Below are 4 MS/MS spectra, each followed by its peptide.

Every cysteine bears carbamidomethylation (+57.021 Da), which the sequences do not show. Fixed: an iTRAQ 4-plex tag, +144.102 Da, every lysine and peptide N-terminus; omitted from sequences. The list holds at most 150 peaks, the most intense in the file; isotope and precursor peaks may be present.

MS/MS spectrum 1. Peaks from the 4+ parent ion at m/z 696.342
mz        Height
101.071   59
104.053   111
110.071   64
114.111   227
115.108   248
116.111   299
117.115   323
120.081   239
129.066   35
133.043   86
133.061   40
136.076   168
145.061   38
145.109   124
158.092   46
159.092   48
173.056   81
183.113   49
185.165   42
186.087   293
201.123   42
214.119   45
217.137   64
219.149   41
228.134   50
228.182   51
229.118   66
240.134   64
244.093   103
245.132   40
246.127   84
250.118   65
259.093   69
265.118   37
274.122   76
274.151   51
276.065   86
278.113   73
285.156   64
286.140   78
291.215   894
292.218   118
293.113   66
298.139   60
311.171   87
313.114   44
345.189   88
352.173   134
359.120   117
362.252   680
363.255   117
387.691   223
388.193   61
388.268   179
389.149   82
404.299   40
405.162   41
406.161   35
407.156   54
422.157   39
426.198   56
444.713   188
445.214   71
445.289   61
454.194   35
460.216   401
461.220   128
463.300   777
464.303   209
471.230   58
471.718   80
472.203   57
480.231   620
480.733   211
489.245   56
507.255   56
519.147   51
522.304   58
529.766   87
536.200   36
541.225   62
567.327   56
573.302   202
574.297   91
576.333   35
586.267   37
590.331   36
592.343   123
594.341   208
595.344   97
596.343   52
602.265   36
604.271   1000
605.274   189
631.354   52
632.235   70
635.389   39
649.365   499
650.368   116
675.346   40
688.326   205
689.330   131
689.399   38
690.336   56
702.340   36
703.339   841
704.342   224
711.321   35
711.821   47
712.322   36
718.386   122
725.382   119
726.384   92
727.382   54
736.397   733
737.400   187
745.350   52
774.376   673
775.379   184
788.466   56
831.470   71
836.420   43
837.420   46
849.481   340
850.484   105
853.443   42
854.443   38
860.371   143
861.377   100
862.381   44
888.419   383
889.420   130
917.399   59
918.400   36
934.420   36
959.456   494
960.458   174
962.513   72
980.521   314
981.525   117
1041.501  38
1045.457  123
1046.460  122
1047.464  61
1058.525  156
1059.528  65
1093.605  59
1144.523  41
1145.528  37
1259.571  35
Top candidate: AEGSDVANAVLDGADCIMLSGETAK
Match probability: 0.99
Mods: only the fixed ones
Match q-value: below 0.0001
From protein: Pyruvate kinase PKM (Pkm, P52480)
Matched peaks: 101.071 GA-CO internal | 104.053 immonium M | 114.111 tag reporter | 115.108 tag reporter | 116.111 tag reporter | 117.115 tag reporter | 129.066 GA internal | 133.043 immonium C(cam) | 145.061 GS internal | 145.109 tag ion | 158.092 AN-CO internal | 173.056 DG internal | 183.113 LS-H2O internal | 186.087 AN internal | 201.123 LS internal | 217.137 IM-CO internal | 229.118 LD internal | 244.093 DGA internal | 245.132 IM internal | 246.127 CI-CO internal | 274.122 CI internal | 276.065 DC internal | 285.156 VAN internal | 286.140 DVA internal | 291.215 y(1) | 292.218 y(1) isotope | 345.189 b(2) | 359.120 DGAD internal | 362.252 y(2) | 363.255 y(2) isotope | 389.149 DCI internal | 405.162 CIM internal | 445.289 y(3)-H2O | 463.300 y(3) | 464.303 y(3) isotope | 471.230 b(4)-H2O | 489.245 b(4) | 592.343 y(4) | 604.271 b(5) | 605.274 b(5) isotope | 631.354 y(5)-H2O | 649.365 y(5) | 650.368 y(5) isotope | 675.346 a(6) | 703.339 b(6) | 704.342 b(6) isotope | 718.386 y(6)-H2O | 736.397 y(6) | 737.400 y(6) isotope | 774.376 b(7) | 775.379 b(7) isotope | 831.470 y(7)-H2O | 849.481 y(7) | 850.484 y(7) isotope | 888.419 b(8) | 889.420 b(8) isotope | 959.456 b(9) | 960.458 b(9) isotope | 962.513 y(8)-H2O | 980.521 y(8) | 981.525 y(8) isotope | 1041.501 b(10)-NH3 | 1058.525 b(10) | 1059.528 b(10) isotope | 1093.605 y(9)

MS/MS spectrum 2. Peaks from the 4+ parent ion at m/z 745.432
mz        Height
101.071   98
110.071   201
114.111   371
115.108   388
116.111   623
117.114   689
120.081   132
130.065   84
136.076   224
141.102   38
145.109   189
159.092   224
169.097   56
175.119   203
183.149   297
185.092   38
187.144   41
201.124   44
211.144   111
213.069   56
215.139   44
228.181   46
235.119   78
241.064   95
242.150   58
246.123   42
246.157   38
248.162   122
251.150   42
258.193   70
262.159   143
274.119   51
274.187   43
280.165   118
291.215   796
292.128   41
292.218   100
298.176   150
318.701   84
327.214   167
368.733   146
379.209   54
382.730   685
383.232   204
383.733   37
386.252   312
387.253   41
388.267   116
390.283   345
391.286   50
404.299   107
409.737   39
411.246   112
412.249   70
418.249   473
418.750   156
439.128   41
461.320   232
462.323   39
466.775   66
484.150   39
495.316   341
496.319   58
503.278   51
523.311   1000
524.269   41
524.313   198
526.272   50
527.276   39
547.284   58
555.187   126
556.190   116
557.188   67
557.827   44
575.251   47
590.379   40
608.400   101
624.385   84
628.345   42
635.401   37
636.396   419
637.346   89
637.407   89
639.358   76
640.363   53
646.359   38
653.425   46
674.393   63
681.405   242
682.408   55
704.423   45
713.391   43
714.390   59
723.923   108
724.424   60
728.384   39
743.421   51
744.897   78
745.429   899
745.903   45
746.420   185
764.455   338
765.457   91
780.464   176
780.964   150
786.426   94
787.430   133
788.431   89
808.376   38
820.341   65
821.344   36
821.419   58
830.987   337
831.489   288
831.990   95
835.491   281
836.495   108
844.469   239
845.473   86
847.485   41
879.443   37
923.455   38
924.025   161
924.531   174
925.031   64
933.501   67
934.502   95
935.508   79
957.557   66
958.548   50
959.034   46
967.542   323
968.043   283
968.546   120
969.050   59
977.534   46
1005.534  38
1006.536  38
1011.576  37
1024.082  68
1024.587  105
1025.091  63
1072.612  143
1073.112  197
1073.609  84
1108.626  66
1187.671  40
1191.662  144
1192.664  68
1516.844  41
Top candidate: LQHIQAPLSWTLVRPHIYGYAVK
Match probability: 0.99
Mods: only the fixed ones
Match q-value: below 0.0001
From protein: Methyltransferase like 7A1 (Tmt1a, Q8C6B0)
Matched peaks: 101.071 immonium Q | 110.071 immonium H | 114.111 tag reporter | 115.108 tag reporter | 116.111 tag reporter | 117.114 tag reporter | 136.076 immonium Y | 141.102 AP-CO internal | 145.109 tag ion | 159.092 immonium W | 169.097 AP internal | 183.149 PL-CO internal | 187.144 TL-CO internal | 201.124 LS internal | 211.144 PL internal | 215.139 TL internal | 235.119 PH internal | 242.150 IQ internal | 246.123 SW-CO internal | 251.150 HI internal | 258.193 b(1) | 262.159 b(3)++ | 274.119 SW internal | 274.187 y(1)-NH3 | 280.165 PLS-H2O internal | 291.215 y(1) | 292.128 GYA internal | 292.218 y(1) isotope | 298.176 PLS internal | 318.701 b(4)++ | 379.209 QHI internal | 382.730 b(5)++ | 383.232 b(5)++ isotope | 383.733 b(5)++ 2nd isotope | 386.252 b(2) | 387.253 b(2) isotope | 390.283 y(2) | 391.286 y(2) isotope | 409.737 b(6)-NH3++ | 418.249 b(6)++ | 418.750 b(6)++ isotope | 461.320 y(3) | 462.323 y(3) isotope | 466.775 b(7)++ | 495.316 a(3) | 496.319 a(3) isotope | 523.311 b(3) | 524.313 b(3) isotope | 557.827 b(9)-H2O++ | 608.400 a(4) | 624.385 y(4) | 636.396 b(4) | 674.393 y(10)++ | 681.405 y(5) | 682.408 y(5) isotope | 723.923 y(11)++ | 724.424 y(11)++ isotope | 745.429 p++++ | 764.455 b(5) | 765.457 b(5) isotope | 780.464 y(12)++ | 780.964 y(12)++ isotope | 830.987 y(13)++ | 831.489 y(13)++ isotope | 831.990 y(13)++ 2nd isotope | 835.491 b(6) | 836.495 b(6) isotope | 844.469 y(6) | 845.473 y(6) isotope | 924.025 y(14)++ | 924.531 y(14)++ isotope | 925.031 y(14)++ 2nd isotope | 957.557 y(7) | 959.034 y(15)-NH3++ | 967.542 y(15)++ | 968.043 y(15)++ isotope | 968.546 y(15)++ 2nd isotope | 969.050 y(15)++ 3rd isotope | 1011.576 b(16)++ | 1024.082 y(16)++ | 1024.587 y(16)++ isotope | 1025.091 y(16)++ 2nd isotope | 1072.612 y(17)++ | 1073.112 y(17)++ isotope | 1073.609 y(17)++ 2nd isotope | 1191.662 y(9) | 1192.664 y(9) isotope

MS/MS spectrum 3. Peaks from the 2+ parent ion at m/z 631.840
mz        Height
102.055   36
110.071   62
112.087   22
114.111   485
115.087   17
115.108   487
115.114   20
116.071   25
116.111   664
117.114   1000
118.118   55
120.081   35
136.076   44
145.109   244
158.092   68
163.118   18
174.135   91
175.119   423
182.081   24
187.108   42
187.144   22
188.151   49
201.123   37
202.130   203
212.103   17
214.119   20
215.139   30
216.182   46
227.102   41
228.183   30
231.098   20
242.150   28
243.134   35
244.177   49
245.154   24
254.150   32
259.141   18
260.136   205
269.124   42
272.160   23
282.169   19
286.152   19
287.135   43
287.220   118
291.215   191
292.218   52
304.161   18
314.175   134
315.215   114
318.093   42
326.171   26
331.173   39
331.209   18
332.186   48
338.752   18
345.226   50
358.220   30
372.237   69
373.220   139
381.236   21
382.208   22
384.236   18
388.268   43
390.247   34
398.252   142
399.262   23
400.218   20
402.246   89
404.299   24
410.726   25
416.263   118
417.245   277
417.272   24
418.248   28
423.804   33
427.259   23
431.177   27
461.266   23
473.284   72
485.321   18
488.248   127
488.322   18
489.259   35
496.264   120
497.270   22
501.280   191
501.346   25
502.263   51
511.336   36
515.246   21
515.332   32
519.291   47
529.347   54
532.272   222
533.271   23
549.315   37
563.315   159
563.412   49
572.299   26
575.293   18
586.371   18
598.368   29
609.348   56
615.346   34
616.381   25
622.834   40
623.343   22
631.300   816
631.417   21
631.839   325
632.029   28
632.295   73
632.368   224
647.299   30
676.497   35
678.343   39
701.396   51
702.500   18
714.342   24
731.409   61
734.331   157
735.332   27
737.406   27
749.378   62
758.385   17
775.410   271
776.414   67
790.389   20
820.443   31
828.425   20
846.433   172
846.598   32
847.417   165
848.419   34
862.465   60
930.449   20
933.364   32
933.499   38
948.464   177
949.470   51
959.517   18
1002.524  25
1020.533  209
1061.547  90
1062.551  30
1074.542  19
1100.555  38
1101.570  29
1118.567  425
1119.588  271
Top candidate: GLTLSDDLER
Match probability: 0.99
Mods: only the fixed ones
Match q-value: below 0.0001
From protein: Eukaryotic translation initiation factor 5 (Eif5, P59325)
Matched peaks: 102.055 immonium E | 112.087 immonium R-NH3 | 114.111 tag reporter | 115.108 tag reporter | 115.114 tag reporter | 116.111 tag reporter | 117.114 tag reporter | 118.118 tag reporter isotope | 145.109 tag ion | 158.092 y(1)-NH3 | 174.135 a(1) | 175.119 y(1) | 202.130 b(1) | 286.152 y(2)-H2O | 287.135 y(2)-NH3 | 287.220 a(2) | 304.161 y(2) | 315.215 b(2) | 318.093 SDD internal | 388.268 a(3) | 398.252 b(3)-H2O | 400.218 y(3)-NH3 | 416.263 b(3) | 417.245 y(3) | 418.248 y(3) isotope | 431.177 LSDD internal | 511.336 b(4)-H2O | 515.246 y(4)-NH3 | 529.347 b(4) | 532.272 y(4) | 533.271 y(4) isotope | 598.368 b(5)-H2O | 616.381 b(5) | 622.834 p-H2O++ | 631.839 p++ | 647.299 y(5) | 731.409 b(6) | 734.331 y(6) | 735.332 y(6) isotope | 828.425 b(7)-H2O | 846.433 b(7) | 847.417 y(7) | 848.419 y(7) isotope | 930.449 y(8)-H2O | 948.464 y(8) | 949.470 y(8) isotope | 959.517 b(8) | 1061.547 y(9) | 1062.551 y(9) isotope

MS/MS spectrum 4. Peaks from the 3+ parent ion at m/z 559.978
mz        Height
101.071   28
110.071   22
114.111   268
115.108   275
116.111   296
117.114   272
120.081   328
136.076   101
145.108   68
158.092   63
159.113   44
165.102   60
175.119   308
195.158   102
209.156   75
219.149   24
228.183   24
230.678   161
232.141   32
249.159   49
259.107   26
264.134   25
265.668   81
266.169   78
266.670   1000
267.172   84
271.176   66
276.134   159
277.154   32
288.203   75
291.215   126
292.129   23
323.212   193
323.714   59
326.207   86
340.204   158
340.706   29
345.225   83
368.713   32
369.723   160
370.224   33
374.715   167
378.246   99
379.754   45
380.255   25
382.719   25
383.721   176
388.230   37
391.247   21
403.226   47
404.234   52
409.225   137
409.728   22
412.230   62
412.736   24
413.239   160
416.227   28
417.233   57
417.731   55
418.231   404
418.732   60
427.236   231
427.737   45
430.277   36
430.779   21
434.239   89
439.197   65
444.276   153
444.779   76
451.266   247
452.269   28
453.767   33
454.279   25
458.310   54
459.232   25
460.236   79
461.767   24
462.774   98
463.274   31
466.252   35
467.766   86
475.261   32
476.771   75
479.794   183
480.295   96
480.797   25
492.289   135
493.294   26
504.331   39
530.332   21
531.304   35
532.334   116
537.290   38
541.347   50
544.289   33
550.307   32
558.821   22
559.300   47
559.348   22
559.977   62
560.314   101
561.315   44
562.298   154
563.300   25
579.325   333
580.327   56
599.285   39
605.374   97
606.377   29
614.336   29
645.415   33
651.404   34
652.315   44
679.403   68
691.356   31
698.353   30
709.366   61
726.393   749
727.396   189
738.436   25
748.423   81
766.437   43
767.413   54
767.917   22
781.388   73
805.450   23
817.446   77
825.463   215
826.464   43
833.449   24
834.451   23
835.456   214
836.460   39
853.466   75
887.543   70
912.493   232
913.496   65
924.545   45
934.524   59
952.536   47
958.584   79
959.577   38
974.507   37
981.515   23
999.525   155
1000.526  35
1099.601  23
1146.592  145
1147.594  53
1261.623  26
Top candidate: KDFSSVFQYLR
Match probability: 0.99
Mods: only the fixed ones
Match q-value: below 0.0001
From protein: 3-hydroxyisobutyrate dehydrogenase, mitochondrial (Hibadh, Q99L13)
Matched peaks: 101.071 immonium Q | 114.111 tag reporter | 115.108 tag reporter | 116.111 tag reporter | 117.114 tag reporter | 120.081 immonium F | 136.076 immonium Y | 145.108 tag ion | 158.092 y(1)-NH3 | 175.119 y(1) | 209.156 b(1)++ | 249.159 YL-CO internal | 264.134 QY-CO internal | 266.670 b(2)++ | 267.172 b(2)++ isotope | 271.176 y(2)-NH3 | 276.134 FQ internal | 277.154 YL internal | 288.203 y(2) | 292.129 QY internal | 340.204 b(3)++ | 340.706 b(3)++ isotope | 374.715 b(4)-H2O++ | 383.721 b(4)++ | 413.239 y(6)++ | 418.231 b(5)-H2O++ | 418.732 b(5)-H2O++ isotope | 427.236 b(5)++ | 427.737 b(5)++ isotope | 434.239 y(3)-NH3 | 439.197 FQY internal | 451.266 y(3) | 452.269 y(3) isotope | 467.766 b(6)-H2O++ | 476.771 b(6)++ | 532.334 b(2) | 550.307 b(7)++ | 559.977 p+++ | 560.314 p+++ isotope | 561.315 y(4)-H2O | 562.298 y(4)-NH3 | 563.300 y(4)-NH3 isotope | 579.325 y(4) | 580.327 y(4) isotope | 614.336 b(8)++ | 651.404 a(3) | 679.403 b(3) | 709.366 y(5)-NH3 | 726.393 y(5) | 727.396 y(5) isotope | 738.436 a(4) | 748.423 b(4)-H2O | 766.437 b(4) | 825.463 y(6) | 826.464 y(6) isotope | 835.456 b(5)-H2O | 836.460 b(5)-H2O isotope | 853.466 b(5) | 912.493 y(7) | 913.496 y(7) isotope | 924.545 a(6) | 934.524 b(6)-H2O | 952.536 b(6) | 981.515 y(8)-H2O | 999.525 y(8) | 1000.526 y(8) isotope | 1099.601 b(7) | 1146.592 y(9) | 1147.594 y(9) isotope | 1261.623 y(10)

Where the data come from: Taxon: Mus musculus. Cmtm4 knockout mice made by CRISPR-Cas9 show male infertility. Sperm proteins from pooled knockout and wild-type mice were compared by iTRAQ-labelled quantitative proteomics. Sample details: material: sperm; itraq mix: Cmtm4 knockout and wild type. Peptides were produced with trypsin as the protease. What were the spectra measured on? Q Exactive.